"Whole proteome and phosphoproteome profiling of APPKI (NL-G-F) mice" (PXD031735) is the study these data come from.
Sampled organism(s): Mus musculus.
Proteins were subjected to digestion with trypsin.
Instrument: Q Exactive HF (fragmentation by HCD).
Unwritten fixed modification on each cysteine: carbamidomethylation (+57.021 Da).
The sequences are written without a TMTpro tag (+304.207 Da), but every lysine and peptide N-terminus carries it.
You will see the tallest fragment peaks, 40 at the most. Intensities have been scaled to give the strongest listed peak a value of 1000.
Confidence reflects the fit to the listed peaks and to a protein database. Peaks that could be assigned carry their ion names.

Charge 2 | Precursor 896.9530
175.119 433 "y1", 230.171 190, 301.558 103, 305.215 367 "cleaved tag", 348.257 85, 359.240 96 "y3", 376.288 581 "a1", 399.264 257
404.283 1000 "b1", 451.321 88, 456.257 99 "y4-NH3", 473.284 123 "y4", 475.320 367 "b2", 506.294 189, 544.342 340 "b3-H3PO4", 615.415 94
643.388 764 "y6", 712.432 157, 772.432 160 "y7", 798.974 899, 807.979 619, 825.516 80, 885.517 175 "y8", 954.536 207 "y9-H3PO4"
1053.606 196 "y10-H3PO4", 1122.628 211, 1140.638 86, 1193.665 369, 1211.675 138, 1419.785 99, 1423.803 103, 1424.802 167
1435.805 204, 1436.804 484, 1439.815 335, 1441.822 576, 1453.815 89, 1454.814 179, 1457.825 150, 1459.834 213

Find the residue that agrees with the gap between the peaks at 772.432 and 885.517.
Gap: 113.085 | Match: leucine or isoleucine (L/I) | Residue mass: 113.084

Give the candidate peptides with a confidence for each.
  VAS[Phospho]VS[Phospho]LEGLNLAR	0.99

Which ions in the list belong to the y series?
y1, y3, y4, y6, y7 and y8.

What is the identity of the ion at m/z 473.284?
Ion y4 is the peak at m/z 473.284: the last 4 residues (NLAR), charge 1+.